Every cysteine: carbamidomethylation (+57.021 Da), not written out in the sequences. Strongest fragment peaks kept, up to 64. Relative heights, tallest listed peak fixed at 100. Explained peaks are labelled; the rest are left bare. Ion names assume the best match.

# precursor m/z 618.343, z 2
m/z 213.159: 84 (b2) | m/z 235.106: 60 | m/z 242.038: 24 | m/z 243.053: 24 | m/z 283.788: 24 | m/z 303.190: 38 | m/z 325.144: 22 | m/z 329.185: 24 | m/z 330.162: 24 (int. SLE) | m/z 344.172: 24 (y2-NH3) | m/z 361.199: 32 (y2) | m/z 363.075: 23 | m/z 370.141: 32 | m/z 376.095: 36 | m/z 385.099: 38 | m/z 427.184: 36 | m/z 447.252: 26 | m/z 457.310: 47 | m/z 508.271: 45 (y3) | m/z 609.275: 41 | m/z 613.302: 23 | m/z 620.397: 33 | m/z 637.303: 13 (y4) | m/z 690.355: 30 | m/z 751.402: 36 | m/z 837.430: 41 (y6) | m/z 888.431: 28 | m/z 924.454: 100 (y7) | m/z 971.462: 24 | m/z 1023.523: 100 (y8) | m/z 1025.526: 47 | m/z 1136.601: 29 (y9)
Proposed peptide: VLVSSLEFWR
Confidence: 0.99
PTMs: none; Elemental formula: C59H90N14O15; Calculated monoisotopic mass: 1234.6710 Da; Intensity explained: 41%; Cleavages seen: 7 of 9; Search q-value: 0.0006; Order taken from the database: S5-L6, W9-R10

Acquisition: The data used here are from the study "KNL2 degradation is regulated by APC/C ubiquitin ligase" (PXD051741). The sample was taken from Arabidopsis thaliana. Recorded for this sample: extract: IgG bead affinity purification, in-gel tryptic digest. The digestion used trypsin. The data come from maXis.